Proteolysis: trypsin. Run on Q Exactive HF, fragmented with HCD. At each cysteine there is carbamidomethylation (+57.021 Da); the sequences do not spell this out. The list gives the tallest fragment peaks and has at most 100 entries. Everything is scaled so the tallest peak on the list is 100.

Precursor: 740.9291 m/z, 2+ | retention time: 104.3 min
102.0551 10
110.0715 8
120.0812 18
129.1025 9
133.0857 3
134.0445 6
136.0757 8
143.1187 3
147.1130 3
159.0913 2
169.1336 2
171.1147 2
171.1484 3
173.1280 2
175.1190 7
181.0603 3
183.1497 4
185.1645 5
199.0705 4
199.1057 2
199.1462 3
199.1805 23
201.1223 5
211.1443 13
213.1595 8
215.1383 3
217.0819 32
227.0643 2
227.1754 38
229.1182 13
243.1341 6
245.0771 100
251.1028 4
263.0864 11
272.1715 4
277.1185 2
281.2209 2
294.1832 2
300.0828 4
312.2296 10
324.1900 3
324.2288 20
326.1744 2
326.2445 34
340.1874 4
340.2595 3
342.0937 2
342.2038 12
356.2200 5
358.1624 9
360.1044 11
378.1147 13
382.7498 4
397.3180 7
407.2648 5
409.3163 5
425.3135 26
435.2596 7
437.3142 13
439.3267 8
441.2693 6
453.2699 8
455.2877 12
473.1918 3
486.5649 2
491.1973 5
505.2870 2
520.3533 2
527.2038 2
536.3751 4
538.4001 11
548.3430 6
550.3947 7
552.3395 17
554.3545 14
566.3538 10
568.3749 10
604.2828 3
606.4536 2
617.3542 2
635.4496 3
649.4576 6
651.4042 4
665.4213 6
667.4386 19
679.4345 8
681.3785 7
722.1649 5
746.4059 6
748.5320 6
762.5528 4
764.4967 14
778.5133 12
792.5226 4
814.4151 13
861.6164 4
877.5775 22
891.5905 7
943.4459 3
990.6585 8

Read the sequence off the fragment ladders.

The precursor at m/z 740.9291, charge 2+, has a neutral mass of 1479.844 Da.

The y series goes from the C-terminus, and its starting value is water plus a proton (19.018):
y1 134.0445: +115.0267 = D
y2 263.0864: +129.0419 = E
y3 378.1147: +115.0283 = D
y4 491.1973: +113.0826 = L/I
y5 604.2828: +113.0855 = L/I
y7 814.4151: +210.1323 = a gap (could be L/I + P, in either order)
How far from the last y ion to MH+? 666.44 = unidentified residues

Starting from a proton (1.007), the b series reads from the N-terminus:
b2 227.1754: +226.1681 = tentatively L/I + L/I
b3 326.2445: +99.0691 = V
b4 425.3135: +99.0690 = V
b5 538.4001: +113.0866 = L/I
b6 667.4386: +129.0385 = E
b7 764.4967: +97.0581 = P
b8 877.5775: +113.0808 = L/I
b9 990.6585: +113.0810 = L/I

These singly charged ions give only part of the sequence: {226.1681}VVLEPLLLDED. Each L may be isoleucine.

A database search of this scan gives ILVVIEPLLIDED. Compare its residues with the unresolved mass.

The gap of 226.1681 is IL, calculated 226.168.
Total: 1479.844 Da calculated, 1479.844 Da from the precursor.

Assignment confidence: 99%
What each peak is: 245.0771 -> y2-H2O; 227.1754 -> b2; 326.2445 -> b3; 425.3135 -> b4; 199.1805 -> a2; 877.5775 -> b8; 324.2288 -> PLL internal; 667.4386 -> b6; 552.3395 -> PLLID internal; 764.4967 -> b7; 229.1182 -> ID internal; 211.1443 -> PL internal; 378.1147 -> y3; 437.3142 -> PLLI internal; 814.4151 -> y7; 342.2038 -> VIE internal; 455.2877 -> LLID internal; 263.0864 -> y2; 360.1044 -> y3-H2O; 538.4001 -> b5; 102.0551 -> imm(E); 312.2296 -> LVV internal; 358.1624 -> IDE internal; 990.6585 -> b9; 213.1595 -> LV internal; 453.2699 -> IEPL internal; 397.3180 -> a4; 681.3785 -> PLLIDE internal; 134.0445 -> y1; 243.1341 -> IE internal; 441.2693 -> VVIE internal; 491.1973 -> y4; 185.1645 -> LV-CO internal; 201.1223 -> ID-CO internal; 340.1874 -> IEP internal; 183.1497 -> PL-CO internal; 473.1918 -> y4-H2O; 604.2828 -> y5; 171.1484 -> VV-CO internal; 324.1900 -> VIE-H2O internal; 215.1383 -> IE-CO internal; 199.1462 -> VV internal; 340.2595 -> LLI internal